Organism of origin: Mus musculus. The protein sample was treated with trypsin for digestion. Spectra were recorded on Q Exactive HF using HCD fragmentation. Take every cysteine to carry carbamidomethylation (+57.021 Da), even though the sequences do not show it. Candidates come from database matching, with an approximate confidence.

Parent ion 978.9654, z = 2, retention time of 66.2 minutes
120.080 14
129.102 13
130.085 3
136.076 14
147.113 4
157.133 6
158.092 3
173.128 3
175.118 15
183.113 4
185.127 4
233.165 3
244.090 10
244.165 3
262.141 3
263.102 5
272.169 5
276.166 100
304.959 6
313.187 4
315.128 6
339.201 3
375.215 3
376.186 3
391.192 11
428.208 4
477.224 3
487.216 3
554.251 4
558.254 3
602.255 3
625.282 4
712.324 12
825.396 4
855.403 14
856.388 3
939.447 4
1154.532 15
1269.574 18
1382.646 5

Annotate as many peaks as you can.
175.118 (y1 +R), 276.166 (y2 +T), 391.192 (y3 +N(+0.98)), 554.251 (y4 +Y), 625.282 (y5 +A), 712.324 (y6 +S), 825.396 (y7 +L), 939.447 (y8 +N), 1154.532 (y10 +SQ), 1269.574 (y11 +D), 1382.646 (y12 +L), 185.127 (b2 +LA), 313.187 (b3 +Q), 428.208 (b4 +D), 158.092 (y1-NH3), 558.254 (b5-NH3), 157.133 (a2), 244.090 (internal QD), 263.102 (internal DF), 315.128 (internal AQD), 376.186 (internal DFL), 120.080 (F immonium), 136.076 (Y immonium)

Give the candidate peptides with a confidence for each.
LAQDFLDSQNLSAYN(+0.98)TR
Probability: 0.99
Lower-ranked matches: none

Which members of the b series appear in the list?
b2, b3 and b4.

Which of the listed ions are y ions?
y1, y2, y3, y4, y5, y6, y7, y8, y10, y11 and y12.

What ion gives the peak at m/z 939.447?
The ion y8 gives the peak at m/z 939.447; it corresponds to the last 8 residues (NLSAYNTR), charge 1+.